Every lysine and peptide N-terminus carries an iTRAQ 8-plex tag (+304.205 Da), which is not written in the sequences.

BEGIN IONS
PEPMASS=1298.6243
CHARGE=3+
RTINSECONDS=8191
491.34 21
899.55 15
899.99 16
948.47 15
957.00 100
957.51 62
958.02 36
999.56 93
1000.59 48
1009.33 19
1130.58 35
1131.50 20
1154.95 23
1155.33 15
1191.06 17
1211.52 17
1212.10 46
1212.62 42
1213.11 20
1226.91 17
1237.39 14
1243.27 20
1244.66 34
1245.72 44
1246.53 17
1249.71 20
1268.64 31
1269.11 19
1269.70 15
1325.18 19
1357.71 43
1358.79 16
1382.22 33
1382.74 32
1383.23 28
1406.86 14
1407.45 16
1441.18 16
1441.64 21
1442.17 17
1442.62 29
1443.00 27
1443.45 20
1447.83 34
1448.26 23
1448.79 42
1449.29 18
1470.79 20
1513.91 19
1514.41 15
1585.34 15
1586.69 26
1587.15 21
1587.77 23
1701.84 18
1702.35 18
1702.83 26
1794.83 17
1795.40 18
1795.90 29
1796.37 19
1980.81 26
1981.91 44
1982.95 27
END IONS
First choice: ADNNFN(deam)KEQQNAFYEILNMPNLNEEQR via the M+1 peak 30% or ADNNFNKEQQ(deam)NAFYEILNMPNLNEEQR via the M+1 peak 10% or ADNN(deam)FNKEQQN(deam)AFYEILNMPNLNEEQR 10% or ADN(deam)NFNKEQQN(deam)AFYEILNMPNLNEEQR 5%
Observed mass: 3892.851 Da (M+1 peak)
Explained peaks, taking the likeliest candidate:
| m/z | ion |
|---|---|
| 957.00 | b11^2+ |
| 999.56 | y8 |
| 1000.59 | y8 13C |
| 1212.10 | b15^2+ |
| 1357.71 | y11 |
| 1130.58 | y9 |
| 1447.83 | b19^2+ |
| 1244.66 | y10 |
| 1382.22 | b18^2+ |
| 1268.64 | b16^2+ |
| 1795.90 | b25^2+ |
| 491.34 | b2 |
| 1470.79 | y12 |
| 1131.50 | y9 13C |
| 1325.18 | b17^2+ |
| 1701.84 | y25^2+ |
| 1358.79 | y11 13C |
| 899.99 | b10^2+ |
| 1514.41 | y22^2+ |

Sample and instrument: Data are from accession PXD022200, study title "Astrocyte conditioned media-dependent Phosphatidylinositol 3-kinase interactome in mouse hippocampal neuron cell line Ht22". The analysed material came from Mus musculus. Conditions of this sample: strain: Ht22; material: cells; extract: PI3K p85 immunoprecipitate; mixed channels: astrocyte conditioned media x3, cell-free media x3, blocking-peptide negative control. Digestion was done with trypsin. Instrument used: Orbitrap Fusion. Fragmentation used: CID. Low-resolution MS/MS; allow 0.5 m/z on fragment masses.